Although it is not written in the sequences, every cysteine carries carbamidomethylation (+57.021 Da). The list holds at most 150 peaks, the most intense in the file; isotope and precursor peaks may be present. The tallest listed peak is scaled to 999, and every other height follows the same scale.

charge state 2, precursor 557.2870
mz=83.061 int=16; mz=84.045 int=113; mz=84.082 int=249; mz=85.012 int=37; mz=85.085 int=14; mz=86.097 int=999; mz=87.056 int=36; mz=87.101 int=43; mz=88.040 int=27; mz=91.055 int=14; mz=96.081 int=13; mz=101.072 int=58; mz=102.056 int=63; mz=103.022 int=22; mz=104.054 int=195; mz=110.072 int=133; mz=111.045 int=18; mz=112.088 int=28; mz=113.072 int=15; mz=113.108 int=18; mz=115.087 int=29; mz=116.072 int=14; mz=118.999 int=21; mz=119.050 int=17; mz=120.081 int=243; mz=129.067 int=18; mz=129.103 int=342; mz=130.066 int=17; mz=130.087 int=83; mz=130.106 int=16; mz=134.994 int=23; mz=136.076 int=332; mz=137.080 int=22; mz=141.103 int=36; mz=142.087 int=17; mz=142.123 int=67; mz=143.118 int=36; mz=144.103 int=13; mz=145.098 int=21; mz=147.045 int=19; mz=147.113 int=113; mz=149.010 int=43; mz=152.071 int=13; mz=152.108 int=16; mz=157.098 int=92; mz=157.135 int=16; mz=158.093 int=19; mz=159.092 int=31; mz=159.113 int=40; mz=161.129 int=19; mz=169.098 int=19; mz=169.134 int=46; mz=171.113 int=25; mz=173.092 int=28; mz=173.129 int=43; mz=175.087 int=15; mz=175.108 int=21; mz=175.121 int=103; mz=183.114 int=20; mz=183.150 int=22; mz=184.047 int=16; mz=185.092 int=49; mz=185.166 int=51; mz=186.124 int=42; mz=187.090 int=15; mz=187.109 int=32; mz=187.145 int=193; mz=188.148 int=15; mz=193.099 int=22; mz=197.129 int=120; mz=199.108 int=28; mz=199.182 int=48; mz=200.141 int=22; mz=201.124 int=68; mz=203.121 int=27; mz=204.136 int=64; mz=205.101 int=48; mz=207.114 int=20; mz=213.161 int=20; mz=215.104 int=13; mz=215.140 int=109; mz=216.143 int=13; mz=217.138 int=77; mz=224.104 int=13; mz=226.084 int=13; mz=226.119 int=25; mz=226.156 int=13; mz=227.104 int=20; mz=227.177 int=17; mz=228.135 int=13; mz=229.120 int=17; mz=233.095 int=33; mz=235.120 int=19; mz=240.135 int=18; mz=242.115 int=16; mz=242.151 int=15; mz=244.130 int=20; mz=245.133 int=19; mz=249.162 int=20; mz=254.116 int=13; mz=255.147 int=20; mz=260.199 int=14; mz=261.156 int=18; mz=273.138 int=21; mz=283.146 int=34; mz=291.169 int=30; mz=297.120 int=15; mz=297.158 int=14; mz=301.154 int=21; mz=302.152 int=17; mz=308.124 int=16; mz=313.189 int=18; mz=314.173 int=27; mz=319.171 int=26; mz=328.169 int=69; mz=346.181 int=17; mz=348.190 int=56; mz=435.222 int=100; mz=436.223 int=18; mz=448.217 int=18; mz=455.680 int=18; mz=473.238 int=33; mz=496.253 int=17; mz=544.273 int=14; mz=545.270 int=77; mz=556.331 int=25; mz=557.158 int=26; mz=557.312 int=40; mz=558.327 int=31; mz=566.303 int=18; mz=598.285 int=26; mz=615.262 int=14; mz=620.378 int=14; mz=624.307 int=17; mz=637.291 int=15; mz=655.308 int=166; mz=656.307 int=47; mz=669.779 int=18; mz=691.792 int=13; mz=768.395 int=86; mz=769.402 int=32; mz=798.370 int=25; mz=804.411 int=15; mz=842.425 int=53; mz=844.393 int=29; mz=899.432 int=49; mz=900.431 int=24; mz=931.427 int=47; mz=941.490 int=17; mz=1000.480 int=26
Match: ITMLGYSGSGK (0.99)
Elemental formula: C48H80N12O16S | Monoisotopic mass: 1112.5536 Da | Precursor mass error: +5.3 ppm | Matched intensity: 55% | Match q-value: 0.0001 | Measured neutral mass: 1112.559 Da | Stretches of unproven order: none
Peak annotations: 147.113 = y(1), 204.136 = y(2), 291.169 = y(3), 348.190 = y(4), 435.222 = y(5), 598.285 = y(6), 655.308 = y(7), 768.395 = y(8), 899.432 = y(9), 1000.480 = y(10), 215.140 = b(2), 346.181 = b(3), 129.103 = y(1)-H2O, 130.087 = y(1)-NH3, 186.124 = y(2)-H2O, 187.109 = y(2)-NH3, 637.291 = y(7)-H2O, 197.129 = b(2)-H2O, 328.169 = b(3)-H2O, 187.145 = a(2), 143.118 = int LG-CO, 171.113 = int LG, 205.101 = int TM-CO, 217.138 = int ML-CO, 233.095 = int TM, 245.133 = int ML, 302.152 = int MLG, 308.124 = int GYS, 84.082 = imm(K-NH3), 86.097 = imm(L/I), 104.054 = imm(M), 136.076 = imm(Y), 85.085 = imm(K-NH3) iso1, 87.101 = imm(L/I) iso1, 130.106 = y(1)-H2O iso1, 137.080 = imm(Y) iso1, 188.148 = a(2) iso1, 216.143 = b(2) iso1, 436.223 = y(5) iso1, 656.307 = y(7) iso1, 769.402 = y(8) iso1, 900.431 = y(9) iso1

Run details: Organisms in this study: Candidatus Kuenenia stuttgartensis and Candidatus Brocadia sapporoensis. The sample: material: enrichment culture biomass. Enzyme used for proteolysis: trypsin. The peptide ions were fragmented by HCD; the mass spectrometer was Q Exactive.